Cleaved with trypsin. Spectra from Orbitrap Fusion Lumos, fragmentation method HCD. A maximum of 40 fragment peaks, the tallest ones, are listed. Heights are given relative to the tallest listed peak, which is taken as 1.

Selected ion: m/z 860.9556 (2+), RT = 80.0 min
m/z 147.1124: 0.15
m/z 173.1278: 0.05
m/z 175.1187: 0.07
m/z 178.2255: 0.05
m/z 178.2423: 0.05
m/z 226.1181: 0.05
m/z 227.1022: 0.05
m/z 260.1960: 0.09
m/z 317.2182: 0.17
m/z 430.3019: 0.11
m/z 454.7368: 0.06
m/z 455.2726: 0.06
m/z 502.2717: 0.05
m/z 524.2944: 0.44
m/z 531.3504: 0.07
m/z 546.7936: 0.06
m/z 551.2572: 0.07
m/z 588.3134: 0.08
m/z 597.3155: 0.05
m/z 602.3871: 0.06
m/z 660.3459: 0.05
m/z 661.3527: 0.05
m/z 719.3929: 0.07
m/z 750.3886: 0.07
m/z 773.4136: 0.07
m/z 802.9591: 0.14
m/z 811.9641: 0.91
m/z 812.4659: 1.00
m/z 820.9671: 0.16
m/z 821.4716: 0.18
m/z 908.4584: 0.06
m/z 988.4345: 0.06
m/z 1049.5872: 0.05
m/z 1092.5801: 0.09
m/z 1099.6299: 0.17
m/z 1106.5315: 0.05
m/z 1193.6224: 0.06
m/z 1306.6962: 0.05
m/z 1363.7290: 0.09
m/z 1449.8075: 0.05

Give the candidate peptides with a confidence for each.
RNLAS(ph)PEGTLATLGLK (very strong, 99%)

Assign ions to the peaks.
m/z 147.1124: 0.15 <y1>
m/z 173.1278: 0.05 <?>
m/z 175.1187: 0.07 <?>
m/z 178.2255: 0.05 <?>
m/z 178.2423: 0.05 <?>
m/z 226.1181: 0.05 <?>
m/z 227.1022: 0.05 <int(PE)>
m/z 260.1960: 0.09 <y2>
m/z 317.2182: 0.17 <y3>
m/z 430.3019: 0.11 <y4>
m/z 454.7368: 0.06 <b9-H3PO4++>
m/z 455.2726: 0.06 <b4>
m/z 502.2717: 0.05 <?>
m/z 524.2944: 0.44 <b5-H3PO4>
m/z 531.3504: 0.07 <y5>
m/z 546.7936: 0.06 <b11-H3PO4++>
m/z 551.2572: 0.07 <b10-H2O++>
m/z 588.3134: 0.08 <?>
m/z 597.3155: 0.05 <b12-H3PO4++>
m/z 602.3871: 0.06 <y6>
m/z 660.3459: 0.05 <?>
m/z 661.3527: 0.05 <?>
m/z 719.3929: 0.07 <?>
m/z 750.3886: 0.07 <b7-H3PO4>
m/z 773.4136: 0.07 <?>
m/z 802.9591: 0.14 <?>
m/z 811.9641: 0.91 <precursor-H3PO4++>
m/z 812.4659: 1.00 <precursor-H3PO4++ 13C>
m/z 820.9671: 0.16 <?>
m/z 821.4716: 0.18 <?>
m/z 908.4584: 0.06 <b9-H3PO4>
m/z 988.4345: 0.06 <?>
m/z 1049.5872: 0.05 <?>
m/z 1092.5801: 0.09 <b11-H3PO4>
m/z 1099.6299: 0.17 <y11>
m/z 1106.5315: 0.05 <?>
m/z 1193.6224: 0.06 <b12-H3PO4>
m/z 1306.6962: 0.05 <?>
m/z 1363.7290: 0.09 <b14-H3PO4>
m/z 1449.8075: 0.05 <?>

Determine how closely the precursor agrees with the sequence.
Using the theoretical m/z of 860.9533, one obtains an error of +2.7 ppm.

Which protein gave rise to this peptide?
DmX-like protein 2 (Dmxl2, Q8BPN8), residues 1852 to 1867.

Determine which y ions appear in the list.
y1, y2, y3, y4, y5, y6 and y11.

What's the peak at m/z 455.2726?
The ion observed at m/z 455.2726 is b4. It represents the first 4 residues (RNLA), charge 1+.